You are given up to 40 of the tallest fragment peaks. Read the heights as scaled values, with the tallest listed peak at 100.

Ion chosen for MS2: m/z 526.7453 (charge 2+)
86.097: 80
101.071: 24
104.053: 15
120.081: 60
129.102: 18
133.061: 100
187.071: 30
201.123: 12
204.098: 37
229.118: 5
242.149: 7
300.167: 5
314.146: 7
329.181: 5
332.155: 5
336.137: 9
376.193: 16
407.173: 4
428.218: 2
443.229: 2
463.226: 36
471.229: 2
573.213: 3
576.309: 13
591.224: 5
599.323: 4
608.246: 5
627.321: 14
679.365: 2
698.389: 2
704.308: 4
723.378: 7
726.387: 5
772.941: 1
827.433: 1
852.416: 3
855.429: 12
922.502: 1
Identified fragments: 86.097 (imm. L/I), 101.071 (imm. Q), 104.053 (imm. M), 120.081 (imm. F), 133.061 (y1), 187.071 (y2-NH3), 201.123 (internal SL), 204.098 (y2), 242.149 (internal LQ), 314.146 (y3-H2O), 329.181 (internal SLQ), 332.155 (y3), 336.137 (b3), 407.173 (b4), 428.218 (y4-NH3), 591.224 (b6-NH3), 608.246 (b6), 704.308 (b7-NH3)
Candidate: MGFANSLQAN
Estimated probability: 99%
PTMs: none
Calculated monoisotopic mass: 1051.4757 Da
Precursor error: +0.3 ppm
Intensity explained: 73%
Cleavages seen: 6 of 9
Measured neutral mass: 1051.476 Da
Order not shown by the fragments: M1-F3, N5-S6

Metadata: Organism(s): Caenorhabditis elegans. The sample: material: whole worms; extract: tryptic digest of worm lysate. Protease used: trypsin. Spectrometer: Q Exactive.